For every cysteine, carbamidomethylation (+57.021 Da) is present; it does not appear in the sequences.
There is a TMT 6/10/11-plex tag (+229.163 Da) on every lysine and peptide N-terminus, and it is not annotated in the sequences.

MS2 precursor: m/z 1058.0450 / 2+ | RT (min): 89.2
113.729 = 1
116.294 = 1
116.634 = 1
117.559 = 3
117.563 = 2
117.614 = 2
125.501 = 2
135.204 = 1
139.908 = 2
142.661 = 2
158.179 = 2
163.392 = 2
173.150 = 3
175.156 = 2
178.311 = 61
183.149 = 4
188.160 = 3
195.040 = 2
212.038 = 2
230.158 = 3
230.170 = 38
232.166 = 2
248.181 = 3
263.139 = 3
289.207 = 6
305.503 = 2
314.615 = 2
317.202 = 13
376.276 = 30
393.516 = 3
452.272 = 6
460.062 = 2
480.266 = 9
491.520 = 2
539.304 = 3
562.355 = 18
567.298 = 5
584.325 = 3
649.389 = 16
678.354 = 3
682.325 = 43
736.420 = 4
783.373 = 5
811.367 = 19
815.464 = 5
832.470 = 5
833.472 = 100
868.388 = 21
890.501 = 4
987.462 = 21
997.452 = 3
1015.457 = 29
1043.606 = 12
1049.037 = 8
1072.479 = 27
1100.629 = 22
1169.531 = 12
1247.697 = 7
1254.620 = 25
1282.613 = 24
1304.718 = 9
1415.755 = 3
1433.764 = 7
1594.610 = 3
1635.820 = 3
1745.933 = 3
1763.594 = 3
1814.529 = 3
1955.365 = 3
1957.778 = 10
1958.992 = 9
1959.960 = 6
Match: SYSDEGFGPIPSSWK (99%)
PTMs: only the fixed ones | Chemical formula: C92[13C]8H145N19[15N]2O29 | Calculated monoisotopic mass: 2114.0726 Da | Mass error: +1.3 ppm | Bond coverage: 14 of 14 | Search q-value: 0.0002
Explained peaks: 230.170 tag ion, 289.207 a1, 317.202 b1, 376.276 y1, 452.272 a2, 480.266 b2, 539.304 a3, 562.355 y2, 567.298 b3, 649.389 y3, 682.325 b4, 736.420 y4, 783.373 a5, 811.367 b5, 815.464 y5-H2O, 833.472 y5, 868.388 b6, 987.462 a7, 997.452 b7-H2O, 1015.457 b7, 1043.606 y7, 1049.037 p-H2O++, 1072.479 b8, 1100.629 y8, 1169.531 b9, 1247.697 y9, 1254.620 a10, 1282.613 b10, 1304.718 y10, 1415.755 y11-H2O, 1433.764 y11, 1635.820 y13

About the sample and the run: The sample derives from Arabidopsis thaliana. The sample: strain: Col-4; material: seedlings; genotype: wild type; medium: half-strength Murashige and Skoog, 1% sucrose, agar; fraction: 5. Digestion enzyme: trypsin. How were the spectra acquired? On Orbitrap Fusion Lumos, using HCD.